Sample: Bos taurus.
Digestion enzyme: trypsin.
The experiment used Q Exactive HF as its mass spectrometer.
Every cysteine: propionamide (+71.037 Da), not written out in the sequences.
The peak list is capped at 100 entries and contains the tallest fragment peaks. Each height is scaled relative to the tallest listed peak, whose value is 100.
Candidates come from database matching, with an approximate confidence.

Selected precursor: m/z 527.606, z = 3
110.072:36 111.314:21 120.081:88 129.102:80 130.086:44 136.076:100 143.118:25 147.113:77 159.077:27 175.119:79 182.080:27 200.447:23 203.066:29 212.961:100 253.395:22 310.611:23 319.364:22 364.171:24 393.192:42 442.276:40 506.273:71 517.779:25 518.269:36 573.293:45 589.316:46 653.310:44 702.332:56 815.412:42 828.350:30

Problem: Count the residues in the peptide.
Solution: Residue count: 13.

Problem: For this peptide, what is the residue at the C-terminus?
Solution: That is arginine (R).

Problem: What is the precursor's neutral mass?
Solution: Neutral mass: 1579.796 Da; formula: (m/z − 1.00728) × 3.

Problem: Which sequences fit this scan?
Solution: SDLKEEILM[Oxidation]LM[Oxidation]AR [secure, 99%]

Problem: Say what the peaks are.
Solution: y1 (175.12); y3 (393.19); y4 (506.27); y5 (653.31); b2 (203.07); b5 (573.29); b6 (702.33); b7 (815.41); y4-CH4SO (442.28); y5-CH4SO (589.32)

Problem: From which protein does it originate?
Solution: Small ribosomal subunit protein mS39 (PTCD3, Q2KI62), residues 528 to 540.

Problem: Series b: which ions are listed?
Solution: b2, b5, b6 and b7.

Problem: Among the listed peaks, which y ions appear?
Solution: y1, y3, y4 and y5.

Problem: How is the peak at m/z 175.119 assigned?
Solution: Identity of m/z 175.119: y1 - the last residue (R), charge 1+.